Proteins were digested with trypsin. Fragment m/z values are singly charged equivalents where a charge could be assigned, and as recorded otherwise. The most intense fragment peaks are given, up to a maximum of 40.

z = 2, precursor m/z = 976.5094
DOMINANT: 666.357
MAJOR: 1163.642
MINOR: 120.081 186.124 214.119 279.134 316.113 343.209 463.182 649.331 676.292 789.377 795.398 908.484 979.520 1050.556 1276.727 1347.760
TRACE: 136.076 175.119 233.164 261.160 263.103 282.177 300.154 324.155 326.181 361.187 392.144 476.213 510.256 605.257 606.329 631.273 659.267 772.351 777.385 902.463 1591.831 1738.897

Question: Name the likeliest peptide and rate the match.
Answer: NVFDEAILAALEPPEPAR
ID confidence: 99%

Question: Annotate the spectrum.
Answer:
  175.12 y1
  343.21 y3
  666.36 y6
  795.40 y7
  908.48 y8
  979.52 y9
  1050.56 y10
  1163.64 y11
  1276.73 y12
  1347.76 y13
  1591.83 y15
  1738.90 y16
  214.12 b2
  361.19 b3
  476.21 b4
  605.26 b5
  676.29 b6
  789.38 b7
  902.46 b8
  326.18 y3-NH3
  649.33 y6-NH3
  777.39 y7-H2O
  659.27 b6-NH3
  772.35 b7-NH3
  186.12 a2
  263.10 FD internal
  316.11 DEA internal
  324.16 EPP internal
  392.14 FDE internal
  463.18 FDEA internal
  120.08 Imm-F

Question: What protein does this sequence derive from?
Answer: Cdc42 homolog (LOC118267256, A0A2H1WKE4, Spodoptera frugiperda), residues 167 to 184; it is shared, with other genes numbering 1.

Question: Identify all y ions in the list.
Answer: y1, y3, y6, y7, y8, y9, y10, y11, y12, y13, y15 and y16.

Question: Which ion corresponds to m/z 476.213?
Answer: The peak at m/z 476.213 belongs to b4, i.e. the first 4 residues (NVFD), charge 1+.